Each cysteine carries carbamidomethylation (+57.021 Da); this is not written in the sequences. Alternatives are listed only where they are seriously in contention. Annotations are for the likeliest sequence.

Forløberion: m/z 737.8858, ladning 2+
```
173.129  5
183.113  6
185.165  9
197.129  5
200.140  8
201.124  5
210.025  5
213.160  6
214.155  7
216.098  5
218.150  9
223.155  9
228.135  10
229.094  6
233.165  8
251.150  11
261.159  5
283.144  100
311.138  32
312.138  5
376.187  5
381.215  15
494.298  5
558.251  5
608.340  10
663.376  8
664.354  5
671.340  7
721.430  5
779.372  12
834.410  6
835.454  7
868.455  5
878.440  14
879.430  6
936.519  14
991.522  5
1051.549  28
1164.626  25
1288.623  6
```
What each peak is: a(2) 283.144 | b(2) 311.138 | y(9) 1051.549 | y(10) 1164.626 | y(3) 381.215 | y(8) 936.519 | y(5) 608.340 | int(NL) 228.135 | y(2) 218.150 | int(FL-CO) 233.165 | y(2)-H2O 200.140 | y(7) 835.454 | y(2)-NH3 201.124 | int(FLD) 376.187 | int(TN) 216.098 | int(FL) 261.159 | y(6) 721.430 | y(4) 494.298
Top hit: YFLDTNLNIYAK
Chance of being right: 99%
Other candidates: none found
Modifications: none; Precursor error: +4.5 ppm; Explained intensity: 66%; Order not fixed by the main ion series: Y1-F2, A11-K12

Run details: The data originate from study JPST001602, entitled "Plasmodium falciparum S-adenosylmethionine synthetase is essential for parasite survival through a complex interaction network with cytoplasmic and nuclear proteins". Sample details: organism: Plasmodium falciparum; strain: NF54; extract: streptavidin pull-down of biotinylated proteins; method: nanoLC-MS/MS Orbitrap Exploris 480 DDA positive mode. Protease for the digest: trypsin. The experiment used HCD for fragmentation.